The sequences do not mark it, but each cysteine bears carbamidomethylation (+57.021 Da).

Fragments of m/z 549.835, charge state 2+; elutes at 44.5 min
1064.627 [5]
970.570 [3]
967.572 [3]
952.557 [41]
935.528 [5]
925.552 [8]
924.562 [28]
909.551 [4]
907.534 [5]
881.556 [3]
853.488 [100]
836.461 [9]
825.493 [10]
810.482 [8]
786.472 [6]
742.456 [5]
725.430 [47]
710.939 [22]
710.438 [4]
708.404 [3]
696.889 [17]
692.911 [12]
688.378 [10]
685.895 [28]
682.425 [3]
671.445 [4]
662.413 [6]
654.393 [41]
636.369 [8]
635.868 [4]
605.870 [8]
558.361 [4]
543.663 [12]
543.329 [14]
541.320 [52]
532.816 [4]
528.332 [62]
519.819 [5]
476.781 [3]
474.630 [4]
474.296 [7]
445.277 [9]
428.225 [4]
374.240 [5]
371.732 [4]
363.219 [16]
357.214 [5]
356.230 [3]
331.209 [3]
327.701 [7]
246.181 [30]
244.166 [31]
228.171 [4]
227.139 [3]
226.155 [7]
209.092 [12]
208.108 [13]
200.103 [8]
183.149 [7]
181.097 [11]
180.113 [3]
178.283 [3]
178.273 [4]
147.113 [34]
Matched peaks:
147.113  y1
246.181  y2
374.240  y3
445.277  y4
558.361  y5
671.445  y6
786.472  y7
428.225  b3
654.393  b5
327.701  b5++
725.430  b6
363.219  b6++
853.488  b7
952.557  b8
476.781  b8++
228.171  y2-H2O
356.230  y3-H2O
357.214  y3-NH3
924.562  y8-H2O
925.552  y8-NH3
708.404  b6-NH3
836.461  b7-NH3
935.528  b8-NH3
825.493  a7
200.103  internal-AQ
ID: [Carbamyl]-IRDILAQVK
Certainty: moderate, 80%
Runners-up: none
Neutral mass: 1097.655 Da

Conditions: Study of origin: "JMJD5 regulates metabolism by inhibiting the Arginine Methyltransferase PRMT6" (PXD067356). Organisms in this study: Homo sapiens and Mus musculus. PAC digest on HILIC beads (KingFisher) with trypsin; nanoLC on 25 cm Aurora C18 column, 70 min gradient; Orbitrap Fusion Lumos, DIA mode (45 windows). Conditions of this sample: genotype: JMJD5 catalytically dead mutant. Peptides were generated by digestion with trypsin. MS instrument: Orbitrap Fusion Lumos | fragmentation: HCD.